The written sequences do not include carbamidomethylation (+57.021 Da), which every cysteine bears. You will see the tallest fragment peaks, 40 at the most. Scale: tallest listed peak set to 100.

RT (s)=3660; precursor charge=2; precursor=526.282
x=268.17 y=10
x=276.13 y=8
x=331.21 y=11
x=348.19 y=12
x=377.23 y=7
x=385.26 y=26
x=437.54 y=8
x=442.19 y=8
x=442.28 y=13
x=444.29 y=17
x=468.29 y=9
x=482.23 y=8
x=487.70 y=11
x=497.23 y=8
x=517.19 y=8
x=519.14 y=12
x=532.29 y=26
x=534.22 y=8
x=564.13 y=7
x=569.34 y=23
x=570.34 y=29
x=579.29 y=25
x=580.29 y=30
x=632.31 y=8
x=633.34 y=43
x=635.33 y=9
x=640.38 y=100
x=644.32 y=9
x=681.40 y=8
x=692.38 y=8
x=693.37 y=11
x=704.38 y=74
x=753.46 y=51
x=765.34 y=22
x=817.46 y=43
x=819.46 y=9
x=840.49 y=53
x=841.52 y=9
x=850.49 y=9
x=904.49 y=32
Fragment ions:
ion	m/z
y3	385.26
y4	532.29
y5	633.34
y6	704.38
y7	817.46
y8	904.49
b3	348.19
y4-CH4SO	468.29
y5-CH4SO	569.34
y6-CH4SO	640.38
y7-CH4SO	753.46
y8-CH4SO	840.49
Sequences that fit:
#1 FSLATM[+15.9949]PLR: 99%
Calculated mass: 1050.5532 Da | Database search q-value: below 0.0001 | Observed mass: 1050.549 Da

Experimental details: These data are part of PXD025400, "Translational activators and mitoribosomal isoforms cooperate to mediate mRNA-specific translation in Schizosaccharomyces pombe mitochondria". Taxon: Schizosaccharomyces pombe 927. The study identifies translational activators (Cbp7, Cbp8) and partners controlling Cytb and Cox1 synthesis in fission yeast mitochondria. cMyc-tagged Cbp7, Mrh5 and Ppr4 were immunoprecipitated from mitochondrial extracts, with an untagged wild type as control, and co-purifying proteins were identified by LC-MS/MS. The sample: material: mitochondria; extract: anti-cMyc immunoprecipitate. enzyme=trypsin. MS used: timsTOF Pro.